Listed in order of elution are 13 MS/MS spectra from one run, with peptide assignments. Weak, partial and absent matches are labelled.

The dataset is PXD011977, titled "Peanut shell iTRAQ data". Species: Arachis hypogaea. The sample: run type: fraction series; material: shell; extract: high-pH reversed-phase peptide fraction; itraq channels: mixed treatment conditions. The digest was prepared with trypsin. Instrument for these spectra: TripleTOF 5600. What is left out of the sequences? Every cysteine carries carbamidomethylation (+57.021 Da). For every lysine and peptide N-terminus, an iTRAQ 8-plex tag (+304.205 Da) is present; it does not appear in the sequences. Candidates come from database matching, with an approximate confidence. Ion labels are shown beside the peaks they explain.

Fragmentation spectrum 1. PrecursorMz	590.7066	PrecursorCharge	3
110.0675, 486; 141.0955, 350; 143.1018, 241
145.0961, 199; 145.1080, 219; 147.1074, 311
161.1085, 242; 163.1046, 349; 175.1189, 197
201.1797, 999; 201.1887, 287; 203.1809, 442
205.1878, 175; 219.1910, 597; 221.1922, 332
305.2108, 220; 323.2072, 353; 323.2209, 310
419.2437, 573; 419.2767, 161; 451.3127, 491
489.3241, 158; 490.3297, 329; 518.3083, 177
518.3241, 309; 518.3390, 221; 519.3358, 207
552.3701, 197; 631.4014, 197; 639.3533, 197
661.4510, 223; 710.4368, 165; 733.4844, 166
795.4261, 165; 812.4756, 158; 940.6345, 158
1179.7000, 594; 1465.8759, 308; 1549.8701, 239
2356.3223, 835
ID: none found
Observed mass: 1769.098 Da

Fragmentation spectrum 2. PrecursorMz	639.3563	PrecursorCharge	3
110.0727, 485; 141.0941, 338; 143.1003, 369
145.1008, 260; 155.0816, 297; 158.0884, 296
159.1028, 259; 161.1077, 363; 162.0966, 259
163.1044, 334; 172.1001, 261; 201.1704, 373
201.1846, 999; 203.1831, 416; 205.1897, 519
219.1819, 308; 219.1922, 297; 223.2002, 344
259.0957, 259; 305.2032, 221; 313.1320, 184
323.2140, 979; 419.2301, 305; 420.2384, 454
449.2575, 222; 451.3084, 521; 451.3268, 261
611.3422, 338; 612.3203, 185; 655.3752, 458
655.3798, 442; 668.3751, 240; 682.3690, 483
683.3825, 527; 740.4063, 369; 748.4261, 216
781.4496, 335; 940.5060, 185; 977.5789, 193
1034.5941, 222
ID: unidentified
Observed mass: 1915.047 Da

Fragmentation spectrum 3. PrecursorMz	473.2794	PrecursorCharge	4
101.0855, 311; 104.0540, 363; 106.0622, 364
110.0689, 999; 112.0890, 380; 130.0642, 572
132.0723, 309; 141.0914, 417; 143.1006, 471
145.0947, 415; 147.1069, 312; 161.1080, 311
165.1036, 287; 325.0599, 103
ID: AILDAFIYFVTLVT
P(correct): 0.35
Observed mass: 1889.088 Da

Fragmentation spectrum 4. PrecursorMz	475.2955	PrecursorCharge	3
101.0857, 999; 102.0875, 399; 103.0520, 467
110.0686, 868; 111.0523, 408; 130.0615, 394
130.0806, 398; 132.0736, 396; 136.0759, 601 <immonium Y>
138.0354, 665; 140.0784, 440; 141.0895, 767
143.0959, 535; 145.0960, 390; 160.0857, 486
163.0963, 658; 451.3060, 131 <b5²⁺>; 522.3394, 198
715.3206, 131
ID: LRTLIYQGR
P(correct): 0.45
Observed mass: 1422.865 Da

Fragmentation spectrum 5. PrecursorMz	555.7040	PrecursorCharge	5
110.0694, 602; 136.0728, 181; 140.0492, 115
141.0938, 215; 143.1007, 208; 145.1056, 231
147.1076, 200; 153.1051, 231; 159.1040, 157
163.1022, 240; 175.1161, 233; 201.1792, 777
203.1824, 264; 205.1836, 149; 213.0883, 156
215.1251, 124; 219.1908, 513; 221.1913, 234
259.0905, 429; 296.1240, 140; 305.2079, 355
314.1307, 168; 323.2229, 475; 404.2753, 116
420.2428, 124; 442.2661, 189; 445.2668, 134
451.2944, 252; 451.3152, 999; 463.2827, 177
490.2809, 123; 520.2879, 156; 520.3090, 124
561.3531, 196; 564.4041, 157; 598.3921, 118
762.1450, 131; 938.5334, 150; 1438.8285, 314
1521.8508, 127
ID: unknown
Observed mass: 2773.484 Da

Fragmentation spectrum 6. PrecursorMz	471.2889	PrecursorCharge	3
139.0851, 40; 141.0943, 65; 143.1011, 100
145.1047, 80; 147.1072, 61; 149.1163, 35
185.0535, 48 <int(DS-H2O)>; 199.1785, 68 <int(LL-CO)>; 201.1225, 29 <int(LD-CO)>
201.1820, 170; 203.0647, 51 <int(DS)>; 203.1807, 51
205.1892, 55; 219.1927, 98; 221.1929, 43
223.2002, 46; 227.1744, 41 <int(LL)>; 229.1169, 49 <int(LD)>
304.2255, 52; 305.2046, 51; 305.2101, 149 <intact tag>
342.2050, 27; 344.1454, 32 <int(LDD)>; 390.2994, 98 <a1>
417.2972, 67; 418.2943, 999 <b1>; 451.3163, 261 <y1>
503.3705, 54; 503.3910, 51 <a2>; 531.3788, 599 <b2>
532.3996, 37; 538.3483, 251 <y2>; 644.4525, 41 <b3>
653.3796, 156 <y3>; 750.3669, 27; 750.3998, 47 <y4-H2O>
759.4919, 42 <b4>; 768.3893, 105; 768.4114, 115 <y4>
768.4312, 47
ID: LLLDDSK
P(correct): 0.90
Monoisotopic mass: 1410.8544 Da | Cleavages seen: 6 of 6 | Observed mass: 1410.845 Da

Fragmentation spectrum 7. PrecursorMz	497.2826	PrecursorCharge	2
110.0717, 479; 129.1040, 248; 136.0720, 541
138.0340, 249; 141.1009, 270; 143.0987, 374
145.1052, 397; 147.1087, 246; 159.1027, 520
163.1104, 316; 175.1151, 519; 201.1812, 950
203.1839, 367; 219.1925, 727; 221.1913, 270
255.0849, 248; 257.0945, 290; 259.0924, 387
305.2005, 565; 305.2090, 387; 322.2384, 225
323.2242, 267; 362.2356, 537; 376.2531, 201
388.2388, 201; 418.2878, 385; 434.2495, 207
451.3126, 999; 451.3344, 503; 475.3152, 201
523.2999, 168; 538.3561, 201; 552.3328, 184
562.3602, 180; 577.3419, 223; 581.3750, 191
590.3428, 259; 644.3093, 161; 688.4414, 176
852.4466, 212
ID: none found
Observed mass: 992.551 Da

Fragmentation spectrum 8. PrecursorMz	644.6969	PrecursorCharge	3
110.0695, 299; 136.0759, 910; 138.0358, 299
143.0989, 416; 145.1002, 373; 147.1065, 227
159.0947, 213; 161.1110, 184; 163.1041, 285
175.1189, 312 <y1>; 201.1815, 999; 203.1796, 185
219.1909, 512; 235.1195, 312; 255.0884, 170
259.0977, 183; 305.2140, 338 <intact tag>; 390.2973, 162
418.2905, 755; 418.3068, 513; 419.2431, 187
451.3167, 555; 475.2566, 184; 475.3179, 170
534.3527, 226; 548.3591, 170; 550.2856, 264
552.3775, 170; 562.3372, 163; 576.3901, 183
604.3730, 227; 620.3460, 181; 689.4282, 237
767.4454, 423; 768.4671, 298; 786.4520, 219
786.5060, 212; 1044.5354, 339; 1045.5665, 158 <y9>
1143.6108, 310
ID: SLERPELDVATLER
P(correct): 0.40
Observed mass: 1931.069 Da

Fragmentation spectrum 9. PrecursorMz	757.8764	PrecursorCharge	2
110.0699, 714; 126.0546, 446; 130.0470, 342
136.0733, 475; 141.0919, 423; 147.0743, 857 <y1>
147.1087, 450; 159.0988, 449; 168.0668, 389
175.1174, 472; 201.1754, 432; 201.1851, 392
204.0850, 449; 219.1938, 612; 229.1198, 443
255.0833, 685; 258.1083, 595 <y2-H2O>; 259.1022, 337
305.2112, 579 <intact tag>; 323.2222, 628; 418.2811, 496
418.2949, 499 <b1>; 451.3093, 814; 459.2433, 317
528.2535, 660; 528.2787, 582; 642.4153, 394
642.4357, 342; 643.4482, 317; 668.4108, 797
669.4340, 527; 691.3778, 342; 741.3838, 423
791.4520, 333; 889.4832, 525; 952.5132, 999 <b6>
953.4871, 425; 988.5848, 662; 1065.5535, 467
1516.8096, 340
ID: LASDFNLSSEQ
P(correct): 0.35
Observed mass: 1513.738 Da

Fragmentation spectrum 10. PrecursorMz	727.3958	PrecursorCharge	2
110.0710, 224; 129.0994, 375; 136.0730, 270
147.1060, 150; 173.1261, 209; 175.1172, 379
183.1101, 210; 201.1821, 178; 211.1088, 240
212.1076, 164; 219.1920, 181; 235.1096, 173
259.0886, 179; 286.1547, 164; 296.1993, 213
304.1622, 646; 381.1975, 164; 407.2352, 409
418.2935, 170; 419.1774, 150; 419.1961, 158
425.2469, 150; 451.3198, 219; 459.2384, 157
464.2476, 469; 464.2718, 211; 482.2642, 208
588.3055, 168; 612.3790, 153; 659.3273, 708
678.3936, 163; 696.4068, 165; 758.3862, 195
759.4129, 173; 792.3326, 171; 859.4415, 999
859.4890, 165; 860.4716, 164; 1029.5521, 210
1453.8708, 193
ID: no reliable match
Observed mass: 1452.777 Da

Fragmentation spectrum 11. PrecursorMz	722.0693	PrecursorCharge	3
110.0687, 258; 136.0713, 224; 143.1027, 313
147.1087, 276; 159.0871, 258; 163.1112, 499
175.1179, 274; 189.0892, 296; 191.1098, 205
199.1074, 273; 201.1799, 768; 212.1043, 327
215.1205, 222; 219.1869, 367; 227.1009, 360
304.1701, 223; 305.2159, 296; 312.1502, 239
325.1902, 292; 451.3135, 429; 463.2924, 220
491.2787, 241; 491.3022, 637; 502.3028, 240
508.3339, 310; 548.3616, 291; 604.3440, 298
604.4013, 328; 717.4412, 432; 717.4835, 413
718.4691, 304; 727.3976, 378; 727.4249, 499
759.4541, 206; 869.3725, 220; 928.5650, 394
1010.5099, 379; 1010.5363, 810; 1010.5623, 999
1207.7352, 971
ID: no reliable match
Observed mass: 2163.186 Da

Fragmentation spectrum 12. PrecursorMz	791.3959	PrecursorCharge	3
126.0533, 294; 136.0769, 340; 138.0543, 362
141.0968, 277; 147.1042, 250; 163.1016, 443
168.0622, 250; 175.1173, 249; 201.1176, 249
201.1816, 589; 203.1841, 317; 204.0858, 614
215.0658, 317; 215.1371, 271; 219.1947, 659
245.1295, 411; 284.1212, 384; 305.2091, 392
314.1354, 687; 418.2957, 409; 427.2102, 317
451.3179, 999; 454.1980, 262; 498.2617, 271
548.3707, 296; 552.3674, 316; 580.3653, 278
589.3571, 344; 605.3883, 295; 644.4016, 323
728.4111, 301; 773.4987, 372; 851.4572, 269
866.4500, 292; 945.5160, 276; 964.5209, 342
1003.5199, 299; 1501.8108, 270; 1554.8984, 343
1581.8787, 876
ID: unassigned
Observed mass: 2371.166 Da

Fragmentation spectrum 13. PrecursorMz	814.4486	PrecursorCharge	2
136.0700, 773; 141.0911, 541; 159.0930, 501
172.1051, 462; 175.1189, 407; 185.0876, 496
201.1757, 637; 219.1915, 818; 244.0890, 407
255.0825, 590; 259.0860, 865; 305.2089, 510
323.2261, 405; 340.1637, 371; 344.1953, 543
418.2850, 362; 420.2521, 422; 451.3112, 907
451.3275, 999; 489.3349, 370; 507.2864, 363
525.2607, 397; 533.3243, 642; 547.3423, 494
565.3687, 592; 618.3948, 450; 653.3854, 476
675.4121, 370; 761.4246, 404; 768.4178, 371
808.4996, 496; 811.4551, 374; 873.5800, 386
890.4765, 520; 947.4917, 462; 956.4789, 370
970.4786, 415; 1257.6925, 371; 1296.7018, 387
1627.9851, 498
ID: unassigned
Observed mass: 1626.883 Da